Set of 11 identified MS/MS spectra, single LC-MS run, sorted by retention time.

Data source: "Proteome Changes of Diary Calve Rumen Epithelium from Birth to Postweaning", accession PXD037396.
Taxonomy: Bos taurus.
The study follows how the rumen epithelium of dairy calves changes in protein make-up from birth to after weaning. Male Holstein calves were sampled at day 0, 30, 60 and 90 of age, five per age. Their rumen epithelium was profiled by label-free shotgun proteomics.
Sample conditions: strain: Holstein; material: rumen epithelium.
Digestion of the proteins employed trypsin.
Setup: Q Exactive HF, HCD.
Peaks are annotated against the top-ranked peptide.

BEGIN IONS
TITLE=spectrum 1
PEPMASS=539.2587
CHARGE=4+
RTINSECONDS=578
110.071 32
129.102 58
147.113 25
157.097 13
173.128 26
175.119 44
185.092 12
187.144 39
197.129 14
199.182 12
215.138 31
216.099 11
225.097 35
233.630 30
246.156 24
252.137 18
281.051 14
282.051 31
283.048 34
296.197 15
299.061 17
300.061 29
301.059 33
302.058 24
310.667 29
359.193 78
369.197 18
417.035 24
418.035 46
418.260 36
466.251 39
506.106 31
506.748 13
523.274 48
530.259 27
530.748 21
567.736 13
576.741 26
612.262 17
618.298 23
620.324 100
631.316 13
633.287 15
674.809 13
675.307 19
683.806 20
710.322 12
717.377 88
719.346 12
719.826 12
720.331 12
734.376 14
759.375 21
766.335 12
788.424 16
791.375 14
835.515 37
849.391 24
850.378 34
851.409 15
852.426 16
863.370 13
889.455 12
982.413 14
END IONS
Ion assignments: y_1 at 175.119, y_3 at 369.197, y_4 at 466.251, y_4^2 at 233.630, y_5 at 523.274, y_6 at 620.324, y_6^2 at 310.667, y_7 at 717.377, y_7^2 at 359.193, y_8 at 788.424, y_9 at 889.455, b_2 at 215.138, b_11^2 at 633.287, b_12^2 at 683.806, b_2-H2O at 197.129, b_3-H2O at 296.197, b_12-H2O^2 at 674.809, b_13-H2O^2 at 710.322, a_2 at 187.144, int. NT at 216.099, int. SH at 225.097, Imm-H at 110.071, b_12-H2O^2 iso1 at 675.307
Shortlist:
1. LTVASHEEM[Oxidation]HNTAPPGPGHR (0.90)
Organism: Bos taurus
Precursor neutral mass: 2153.006 Da

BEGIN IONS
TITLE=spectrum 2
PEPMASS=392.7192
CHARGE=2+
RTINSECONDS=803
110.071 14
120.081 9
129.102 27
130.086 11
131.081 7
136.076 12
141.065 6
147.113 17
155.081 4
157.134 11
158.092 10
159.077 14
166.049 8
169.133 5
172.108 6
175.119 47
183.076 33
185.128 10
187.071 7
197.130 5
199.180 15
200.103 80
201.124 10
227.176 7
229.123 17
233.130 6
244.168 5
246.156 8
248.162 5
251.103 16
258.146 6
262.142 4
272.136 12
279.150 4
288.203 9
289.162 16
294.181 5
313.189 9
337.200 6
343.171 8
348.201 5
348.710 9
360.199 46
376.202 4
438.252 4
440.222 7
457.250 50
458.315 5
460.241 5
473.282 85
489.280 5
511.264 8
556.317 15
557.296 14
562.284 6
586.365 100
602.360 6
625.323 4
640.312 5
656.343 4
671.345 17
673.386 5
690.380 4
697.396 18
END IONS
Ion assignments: y_1 at 175.119, y_2 at 289.162, y_3 at 360.199, y_4 at 457.250, y_5 at 556.317, y_6 at 671.345, y_1-NH3 at 158.092, y_2-NH3 at 272.136, y_3-NH3 at 343.171, y_4-NH3 at 440.222, a_2 at 201.124
Shortlist:
1. IDVPANR (0.90)
Precursor neutral mass: 783.424 Da

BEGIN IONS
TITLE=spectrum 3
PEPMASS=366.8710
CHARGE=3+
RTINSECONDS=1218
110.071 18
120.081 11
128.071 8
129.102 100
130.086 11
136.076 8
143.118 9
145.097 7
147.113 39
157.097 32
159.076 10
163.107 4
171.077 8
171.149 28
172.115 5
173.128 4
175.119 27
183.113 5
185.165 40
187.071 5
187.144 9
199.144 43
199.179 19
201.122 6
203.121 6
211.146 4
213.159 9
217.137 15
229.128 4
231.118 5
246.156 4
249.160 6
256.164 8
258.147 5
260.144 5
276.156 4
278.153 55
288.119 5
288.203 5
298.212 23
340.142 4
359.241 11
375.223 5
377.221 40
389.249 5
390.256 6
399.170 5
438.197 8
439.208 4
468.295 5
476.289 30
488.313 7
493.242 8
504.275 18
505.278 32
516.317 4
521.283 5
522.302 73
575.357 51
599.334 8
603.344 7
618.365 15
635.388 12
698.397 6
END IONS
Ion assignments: y_1 at 147.113, y_4 at 468.295, y_5 at 599.334, y_6 at 698.397, y_1-H2O at 129.102, y_1-NH3 at 130.086, a_2 at 187.144, Imm-H at 110.071
Shortlist:
1. ITGEVMHALK (0.85)
2. KIEHDVVMK (0.10)
Another sequence also explains some of the peaks.
Precursor neutral mass: 1097.591 Da

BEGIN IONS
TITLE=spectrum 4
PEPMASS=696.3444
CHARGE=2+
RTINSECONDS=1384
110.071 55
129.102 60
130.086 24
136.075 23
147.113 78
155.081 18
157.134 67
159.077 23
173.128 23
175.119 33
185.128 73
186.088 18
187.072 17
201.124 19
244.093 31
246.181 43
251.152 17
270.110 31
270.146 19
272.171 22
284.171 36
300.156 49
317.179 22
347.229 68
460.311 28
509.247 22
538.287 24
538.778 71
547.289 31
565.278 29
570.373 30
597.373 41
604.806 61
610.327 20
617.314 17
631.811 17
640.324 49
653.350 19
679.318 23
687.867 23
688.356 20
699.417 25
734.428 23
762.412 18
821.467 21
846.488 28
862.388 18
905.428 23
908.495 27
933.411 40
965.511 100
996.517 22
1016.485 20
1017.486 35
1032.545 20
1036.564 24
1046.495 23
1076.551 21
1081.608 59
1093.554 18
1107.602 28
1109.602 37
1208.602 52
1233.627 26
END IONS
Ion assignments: y_1 at 175.119, y_2 at 272.171, y_5 at 570.373, y_6 at 699.417, y_7 at 846.488, y_9 at 1032.545, y_12 at 1233.627, y_12^2 at 617.314, b_2 at 159.077
Shortlist:
1. SAGGSDAFEGLKPR (0.90)
Organism: Bos taurus
Precursor neutral mass: 1390.674 Da

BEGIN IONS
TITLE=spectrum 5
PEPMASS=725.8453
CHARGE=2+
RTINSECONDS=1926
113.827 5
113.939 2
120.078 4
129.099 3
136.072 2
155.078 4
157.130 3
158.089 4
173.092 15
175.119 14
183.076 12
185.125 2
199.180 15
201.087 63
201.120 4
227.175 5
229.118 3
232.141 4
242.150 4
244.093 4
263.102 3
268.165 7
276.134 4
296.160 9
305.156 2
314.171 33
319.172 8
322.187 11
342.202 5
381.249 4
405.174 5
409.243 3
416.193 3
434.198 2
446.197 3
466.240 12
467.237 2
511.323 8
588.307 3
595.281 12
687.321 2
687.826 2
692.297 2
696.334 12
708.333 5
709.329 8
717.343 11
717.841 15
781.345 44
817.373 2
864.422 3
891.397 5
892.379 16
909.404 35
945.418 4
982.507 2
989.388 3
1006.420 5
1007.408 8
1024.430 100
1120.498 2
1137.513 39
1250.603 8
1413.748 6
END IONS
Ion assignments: y_1 at 175.119, y_2 at 232.141, y_3 at 319.172, y_4 at 466.240, y_5 at 595.281, y_7 at 781.345, y_8 at 909.404, y_9 at 1024.430, y_10 at 1137.513, y_11 at 1250.603, b_2 at 201.087, b_3 at 314.171, y_8-H2O at 891.397, y_8-NH3 at 892.379, y_8-H2O^2 at 446.197, y_9-H2O at 1006.420, y_9-NH3 at 1007.408, y_10-NH3 at 1120.498, b_2-H2O at 183.076, b_3-H2O at 296.160, b_4-H2O at 409.243, a_2 at 173.092, int. LI-CO at 199.180, int. LI at 227.175, int. ID at 229.118, int. DQ at 244.093, int. LID at 342.202
Shortlist:
1. EALIDQGEEFSGR (0.99)
Precursor neutral mass: 1449.676 Da

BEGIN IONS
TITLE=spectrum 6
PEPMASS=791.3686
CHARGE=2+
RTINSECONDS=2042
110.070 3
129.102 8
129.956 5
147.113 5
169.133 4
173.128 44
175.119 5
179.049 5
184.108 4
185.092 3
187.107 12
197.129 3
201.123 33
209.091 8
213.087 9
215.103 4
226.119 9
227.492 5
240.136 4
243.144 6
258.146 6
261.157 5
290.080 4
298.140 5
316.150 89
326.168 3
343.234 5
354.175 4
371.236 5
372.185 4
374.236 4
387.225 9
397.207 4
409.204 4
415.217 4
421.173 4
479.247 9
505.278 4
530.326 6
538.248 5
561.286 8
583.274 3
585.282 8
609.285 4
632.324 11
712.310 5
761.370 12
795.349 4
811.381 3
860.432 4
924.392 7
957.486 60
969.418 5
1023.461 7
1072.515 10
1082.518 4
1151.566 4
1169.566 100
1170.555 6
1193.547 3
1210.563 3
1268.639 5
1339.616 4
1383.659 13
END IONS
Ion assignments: y_1 at 147.113, y_2 at 261.157, y_3 at 374.236, y_4 at 505.278, y_8 at 969.418, y_9 at 1082.518, y_10 at 1210.563, y_11 at 1339.616, b_2 at 243.144, b_3 at 372.185, y_1-H2O at 129.102, y_10-NH3 at 1193.547, b_2-NH3 at 226.119, b_3-H2O at 354.175
Shortlist:
1. NKEQLSDMMMLNK (0.90)
Organism: Bos taurus
Precursor neutral mass: 1580.723 Da

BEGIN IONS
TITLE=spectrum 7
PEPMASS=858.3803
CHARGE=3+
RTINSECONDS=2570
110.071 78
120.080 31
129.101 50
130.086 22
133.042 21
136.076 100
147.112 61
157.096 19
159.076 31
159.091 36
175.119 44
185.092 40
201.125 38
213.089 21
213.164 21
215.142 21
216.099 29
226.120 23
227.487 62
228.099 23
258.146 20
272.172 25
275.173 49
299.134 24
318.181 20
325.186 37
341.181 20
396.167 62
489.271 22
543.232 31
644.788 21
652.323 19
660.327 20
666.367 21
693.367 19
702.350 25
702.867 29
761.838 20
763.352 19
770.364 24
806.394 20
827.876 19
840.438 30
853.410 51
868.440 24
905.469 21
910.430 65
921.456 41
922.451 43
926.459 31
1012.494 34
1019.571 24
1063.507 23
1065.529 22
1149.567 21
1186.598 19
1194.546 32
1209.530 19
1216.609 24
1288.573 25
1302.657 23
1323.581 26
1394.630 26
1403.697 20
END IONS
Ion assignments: y_1 at 175.119, y_5 at 666.367, y_8 at 1063.507, y_9 at 1194.546, y_10 at 1323.581, y_11 at 1394.630, y_12^2 at 761.838, y_15^2 at 910.430, b_2 at 159.076, b_3-H2O at 228.099, b_4-H2O at 299.134, Imm-H at 110.071, Imm-C(cam) at 133.042, Imm-Y at 136.076
Shortlist:
1. SASAYC[Carbamidomethyl]NPSLQAEMHMEQSLYR (0.90)
Precursor neutral mass: 2572.119 Da

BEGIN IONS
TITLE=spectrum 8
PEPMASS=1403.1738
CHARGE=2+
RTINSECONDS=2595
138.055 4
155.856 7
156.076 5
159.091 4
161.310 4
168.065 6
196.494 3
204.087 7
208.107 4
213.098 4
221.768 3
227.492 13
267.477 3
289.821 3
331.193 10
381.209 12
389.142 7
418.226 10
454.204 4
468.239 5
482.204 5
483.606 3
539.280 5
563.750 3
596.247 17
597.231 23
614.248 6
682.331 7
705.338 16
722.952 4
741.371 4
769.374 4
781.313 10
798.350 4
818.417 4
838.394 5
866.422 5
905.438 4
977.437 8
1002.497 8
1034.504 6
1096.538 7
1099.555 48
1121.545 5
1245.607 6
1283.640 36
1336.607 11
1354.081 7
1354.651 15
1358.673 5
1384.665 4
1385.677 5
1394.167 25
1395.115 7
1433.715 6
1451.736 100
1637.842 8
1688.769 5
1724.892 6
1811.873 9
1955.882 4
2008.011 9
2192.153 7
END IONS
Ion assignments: y_3 at 331.193, y_4 at 418.226, y_7 at 705.338, y_8 at 818.417, y_9 at 905.438, y_10 at 1002.497, y_11 at 1099.555, y_13 at 1283.640, y_15 at 1451.736, y_17 at 1637.842, y_18 at 1724.892, y_19 at 1811.873, y_21 at 2008.011, y_23^2 at 1096.538, b_5 at 614.248, b_7 at 798.350, b_13 at 1354.651, y_15-H2O at 1433.715, b_2-H2O at 208.107, b_4-NH3 at 482.204, b_5-H2O at 596.247, b_5-NH3 at 597.231, b_7-NH3 at 781.313, b_9-NH3 at 977.437, b_13-H2O at 1336.607, b_17-H2O at 1688.769, precursor-H2O^2 at 1394.167, int. PSPV at 381.209, int. SWD at 389.142, int. PSPVS at 468.239, Imm-W at 159.091
Shortlist:
1. QPSWDPSPVSSSVPAPSPPSITADSPSK (0.90)
Organism: Bos taurus
Precursor neutral mass: 2804.333 Da

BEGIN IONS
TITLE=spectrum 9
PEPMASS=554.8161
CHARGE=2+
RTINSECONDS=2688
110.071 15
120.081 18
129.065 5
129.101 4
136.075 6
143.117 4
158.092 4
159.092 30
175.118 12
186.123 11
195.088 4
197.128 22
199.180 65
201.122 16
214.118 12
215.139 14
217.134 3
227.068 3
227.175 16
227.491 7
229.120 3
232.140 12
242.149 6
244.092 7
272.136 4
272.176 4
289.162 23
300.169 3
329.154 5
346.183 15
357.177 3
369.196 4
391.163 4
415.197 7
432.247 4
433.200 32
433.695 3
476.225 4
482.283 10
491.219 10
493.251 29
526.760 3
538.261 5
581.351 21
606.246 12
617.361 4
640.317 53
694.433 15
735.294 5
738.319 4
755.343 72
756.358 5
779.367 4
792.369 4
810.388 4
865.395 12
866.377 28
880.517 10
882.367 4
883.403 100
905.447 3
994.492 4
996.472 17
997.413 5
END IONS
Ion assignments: y_1 at 175.118, y_2 at 232.140, y_3 at 369.196, y_4 at 482.283, y_5 at 581.351, y_6 at 694.433, y_7 at 880.517, b_2 at 229.120, b_3 at 415.197, y_1-NH3 at 158.092, y_7-NH3^2 at 432.247, a_2 at 201.122, Imm-H at 110.071, Imm-W at 159.092
Shortlist:
1. DIWLVIHGR (0.99)
Organism: Bos taurus
Precursor neutral mass: 1107.618 Da
Likely co-fragmented peptide: LLQDFFNGR/2 at m/z 555.29, with b_2 at 227.175, y_3 at 346.183, y_4 at 493.251, y_5 at 640.317, y_6 at 755.343, y_7 at 883.403

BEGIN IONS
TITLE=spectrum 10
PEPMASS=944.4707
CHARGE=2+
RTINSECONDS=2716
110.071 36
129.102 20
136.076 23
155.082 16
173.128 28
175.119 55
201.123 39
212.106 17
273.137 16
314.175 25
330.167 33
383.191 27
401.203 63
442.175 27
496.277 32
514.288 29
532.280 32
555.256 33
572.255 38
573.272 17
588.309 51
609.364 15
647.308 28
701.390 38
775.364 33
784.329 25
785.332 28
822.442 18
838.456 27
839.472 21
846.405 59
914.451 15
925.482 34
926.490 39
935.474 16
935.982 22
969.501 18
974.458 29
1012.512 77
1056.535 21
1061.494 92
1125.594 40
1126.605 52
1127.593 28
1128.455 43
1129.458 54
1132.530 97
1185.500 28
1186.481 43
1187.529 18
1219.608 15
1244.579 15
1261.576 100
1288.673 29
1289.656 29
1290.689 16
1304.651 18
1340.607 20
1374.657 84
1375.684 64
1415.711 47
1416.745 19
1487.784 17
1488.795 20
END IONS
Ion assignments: y_1 at 175.119, y_5 at 532.280, y_6 at 647.308, y_7 at 775.364, y_8 at 846.405, y_9 at 974.458, y_10 at 1061.494, y_11 at 1132.530, y_12 at 1261.576, y_13 at 1374.657, b_2 at 201.123, b_3 at 330.167, b_4 at 401.203, b_5 at 514.288, b_4-H2O at 383.191, b_5-H2O at 496.277, b_6-H2O at 609.364, a_2 at 173.128, precursor-H2O^2 at 935.474, precursor-H2O^2 iso1 at 935.982
Shortlist:
1. SIEALLEASQAQDAQASR (0.99)
Organism: Bos taurus
Precursor neutral mass: 1886.927 Da
Likely co-fragmented peptide: NWRDPDQTDGPGLSYLSSHIANVER/3 at m/z 943.12, with b_4 at 572.255, y_5 at 588.309, y_6 at 701.390, y_7 at 838.456, y_8 at 925.482, y_9 at 1012.512, y_10 at 1125.594

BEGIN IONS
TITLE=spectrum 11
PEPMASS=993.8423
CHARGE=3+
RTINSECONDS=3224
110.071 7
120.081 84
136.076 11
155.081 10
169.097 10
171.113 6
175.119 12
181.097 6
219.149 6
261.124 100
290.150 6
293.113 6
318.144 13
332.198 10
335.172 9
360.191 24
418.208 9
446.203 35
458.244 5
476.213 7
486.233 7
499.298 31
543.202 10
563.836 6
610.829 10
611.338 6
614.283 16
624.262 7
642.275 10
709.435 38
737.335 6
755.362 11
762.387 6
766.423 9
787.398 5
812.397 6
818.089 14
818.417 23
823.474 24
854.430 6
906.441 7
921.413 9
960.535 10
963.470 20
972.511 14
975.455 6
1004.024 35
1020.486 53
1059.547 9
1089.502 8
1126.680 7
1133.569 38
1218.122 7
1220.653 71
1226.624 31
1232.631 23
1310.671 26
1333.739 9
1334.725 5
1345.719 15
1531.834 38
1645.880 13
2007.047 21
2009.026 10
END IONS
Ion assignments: y_1 at 175.119, y_5 at 499.298, y_7 at 709.435, y_8 at 823.474, y_9 at 960.535, y_11 at 1220.653, y_11^2 at 610.829, y_12 at 1333.739, y_14 at 1531.834, y_14^2 at 766.423, y_15 at 1645.880, y_18 at 2007.047, y_18^2 at 1004.024, y_22^2 at 1226.624, y_24^2 at 1310.671, b_2 at 261.124, b_3 at 360.191, y_19-NH3^2 at 1059.547, y_22-NH3^2 at 1218.122, a_3 at 332.198, int. PG at 155.081, int. PA at 169.097, int. GL at 171.113, int. PGY at 318.144, int. PGYQ at 446.203, int. PTYN at 476.213, int. PAPGY at 486.233, Imm-H at 110.071, Imm-F at 120.081, Imm-Y at 136.076
Shortlist:
1. [Acetyl]-AFVPAPGYQPTYNPTLPYHNPIPGGLR (0.99)
Organism: Bos taurus
Precursor neutral mass: 2978.505 Da